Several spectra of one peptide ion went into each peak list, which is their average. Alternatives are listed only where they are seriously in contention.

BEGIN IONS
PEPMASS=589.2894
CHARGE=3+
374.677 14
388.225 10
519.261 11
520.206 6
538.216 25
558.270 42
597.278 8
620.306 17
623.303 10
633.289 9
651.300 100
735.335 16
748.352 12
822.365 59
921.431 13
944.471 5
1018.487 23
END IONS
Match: EHAEALPPVSDTMGGVR
Probability: 99%
Modified residues: none
Monoisotopic mass: 1764.8465 Da
Explained intensity: 100%
Order not shown by the fragments: E1-A5, G14-R17
Peaks accounted for:
mz,ion
388.225,y4
519.261,y5
620.306,y6
735.335,y7
822.365,y8
921.431,y9
1018.487,y10
558.270,y11^2
538.216,b5
651.300,b6
748.352,b7
374.677,b7^2
944.471,b9
520.206,b5-18
633.289,b6-18
623.303,a6
597.278,PPVSDT internal

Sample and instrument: Taxon: Zea mays. Fragmentation used: CID.